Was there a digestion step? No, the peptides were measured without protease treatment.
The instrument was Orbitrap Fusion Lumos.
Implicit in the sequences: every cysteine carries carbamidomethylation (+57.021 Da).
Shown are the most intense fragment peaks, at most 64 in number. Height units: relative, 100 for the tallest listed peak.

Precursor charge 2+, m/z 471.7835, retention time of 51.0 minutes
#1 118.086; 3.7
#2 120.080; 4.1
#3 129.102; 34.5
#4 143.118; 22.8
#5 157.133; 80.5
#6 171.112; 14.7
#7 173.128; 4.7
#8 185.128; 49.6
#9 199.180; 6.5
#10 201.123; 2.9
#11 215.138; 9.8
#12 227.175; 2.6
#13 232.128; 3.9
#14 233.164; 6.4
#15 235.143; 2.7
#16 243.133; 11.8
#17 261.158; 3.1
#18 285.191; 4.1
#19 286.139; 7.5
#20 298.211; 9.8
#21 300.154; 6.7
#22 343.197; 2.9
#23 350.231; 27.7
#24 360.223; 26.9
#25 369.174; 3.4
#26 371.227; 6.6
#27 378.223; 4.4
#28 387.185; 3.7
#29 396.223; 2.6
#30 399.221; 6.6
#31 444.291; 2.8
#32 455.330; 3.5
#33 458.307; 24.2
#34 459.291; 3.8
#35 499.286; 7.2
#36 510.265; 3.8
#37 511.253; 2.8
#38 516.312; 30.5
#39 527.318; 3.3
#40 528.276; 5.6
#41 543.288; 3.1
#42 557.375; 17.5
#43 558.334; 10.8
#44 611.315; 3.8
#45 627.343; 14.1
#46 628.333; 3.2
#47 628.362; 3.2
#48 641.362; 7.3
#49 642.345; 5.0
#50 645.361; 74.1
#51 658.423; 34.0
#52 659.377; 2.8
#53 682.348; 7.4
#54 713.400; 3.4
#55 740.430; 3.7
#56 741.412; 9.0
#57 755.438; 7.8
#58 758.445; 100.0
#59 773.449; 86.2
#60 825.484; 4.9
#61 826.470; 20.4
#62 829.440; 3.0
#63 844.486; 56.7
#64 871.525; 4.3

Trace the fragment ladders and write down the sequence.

A neutral mass of 941.552 Da follows from the precursor at m/z 471.7835 with charge 2+.

The y-ion series, read from the C-terminus, with a start of 19.018 (water plus a proton):
y1 118.086: +99.068 = V
y2 232.128: +114.042 = N
y3 360.223: +128.095 = K
y4 459.291: +99.068 = V
y5 516.312: +57.021 = G
y6 645.361: +129.049 = E
y7 758.445: +113.084 = L/I
y8 871.525: +113.080 = L/I
MH+ minus the last y ion: 71.03 = A

Stepping through the b ions from the N-terminus, beginning from a proton (1.007):
b2 185.128: +184.121 = a gap that could be A + L/I
b3 298.211: +113.083 = L/I
b ion 825.484: +527.273 = a gap, not read here
From: last b ion; to: whole peptide (MH+ - H2O); difference: 99.07 = V

The assignment is ALLEGVKNV, and calculation gives its mass as 941.555 Da. The ladders do not distinguish L from I.

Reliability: 0.99
Assigned peaks: 118.086: y1, 157.133: a2, 185.128: b2, 199.180: int LL-CO, 215.138: int LE-CO, 227.175: int LL, 232.128: y2, 243.133: int LE, 285.191: int GVK, 286.139: int EGV, 298.211: b3, 300.154: int LEG, 343.197: y3-NH3, 360.223: y3, 399.221: int LEGV, 459.291: y4, 499.286: y5-NH3, 516.312: y5, 627.343: y6-H2O, 628.333: y6-NH3, 645.361: y6, 740.430: y7-H2O, 741.412: y7-NH3, 758.445: y7, 825.484: b8, 871.525: y8